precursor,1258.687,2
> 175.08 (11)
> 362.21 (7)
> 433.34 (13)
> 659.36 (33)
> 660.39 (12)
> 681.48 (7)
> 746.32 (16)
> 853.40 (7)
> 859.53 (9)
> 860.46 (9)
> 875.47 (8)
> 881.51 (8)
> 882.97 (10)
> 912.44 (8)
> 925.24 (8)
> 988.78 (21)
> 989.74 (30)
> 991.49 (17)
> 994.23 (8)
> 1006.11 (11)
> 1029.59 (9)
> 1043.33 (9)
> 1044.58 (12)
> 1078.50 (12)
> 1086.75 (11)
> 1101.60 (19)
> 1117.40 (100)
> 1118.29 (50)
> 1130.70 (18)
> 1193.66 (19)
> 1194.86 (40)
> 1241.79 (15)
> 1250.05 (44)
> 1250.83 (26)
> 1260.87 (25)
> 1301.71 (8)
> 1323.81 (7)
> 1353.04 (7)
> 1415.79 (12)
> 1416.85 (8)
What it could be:
1) IRVIAQTVYGAKDIELSPEAQSK	99%
Formula: C111H186N30O36
Calculated mass: 2515.3646 Da
Bonds covered: 9 of 22
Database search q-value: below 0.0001
From protein: Monofunctional C1-tetrahydrofolate synthase, mitochondrial (Mthfd1l, Q3V3R1)
Neutral mass: 2515.359 Da
Stretches of unproven order: I1-Q6, T7-V8, G10-I14, P18-E19, Q21-K23
Peak identities: 362.21 [y3], 433.34 [y4], 659.36 [y6], 746.32 [y7], 859.53 [y8], 988.78 [y9], 681.48 [b6], 881.51 [b8], 1044.58 [b9], 853.40 [a8], 1101.60 [y10 or b10], 1415.79 [y13 or b13], 1250.05 [precursor-H2O++], 660.39 [y6 M+1]

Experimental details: Sample species: Mus musculus. The sample: strain: TX1072 female embryonic stem cell line or derived clone; material: embryonic stem cell nuclear extract; extract: anti-FLAG immunoprecipitation, on-bead digest. The enzyme used for digestion was trypsin. Note that the data were acquired on Orbitrap Fusion with HCD fragmentation. MS2 resolution: low (0.5 m/z tolerance).